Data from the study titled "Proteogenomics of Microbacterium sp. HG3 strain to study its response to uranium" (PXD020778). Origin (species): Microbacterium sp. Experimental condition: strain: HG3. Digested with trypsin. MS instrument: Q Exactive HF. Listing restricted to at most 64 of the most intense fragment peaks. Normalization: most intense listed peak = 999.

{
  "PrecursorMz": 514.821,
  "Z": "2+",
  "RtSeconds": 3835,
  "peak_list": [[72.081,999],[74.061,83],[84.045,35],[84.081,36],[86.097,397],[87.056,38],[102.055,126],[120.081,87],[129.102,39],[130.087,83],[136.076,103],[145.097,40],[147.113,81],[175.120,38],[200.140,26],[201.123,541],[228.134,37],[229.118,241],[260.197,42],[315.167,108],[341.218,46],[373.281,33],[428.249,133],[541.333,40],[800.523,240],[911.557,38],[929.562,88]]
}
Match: VESLNLIIK (near certain)
Mods: none
Formula: C47H85N11O14
Share of listed intensity explained: 90%
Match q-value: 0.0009
Fragment ions: imm V at 72.081; imm E-H2O at 84.045; imm K-NH3 at 84.081; imm L/I at 86.097; imm N at 87.056; imm E at 102.055; y(1)-H2O at 129.102; y(1)-NH3 at 130.087; y(1) at 147.113; LN-CO internal at 200.140; a(2) at 201.123; LN internal at 228.134; b(2) at 229.118; y(2) at 260.197; SLN internal at 315.167; LNL internal at 341.218; y(3) at 373.281; SLNL internal at 428.249; y(7) at 800.523; y(8)-H2O at 911.557; y(8) at 929.562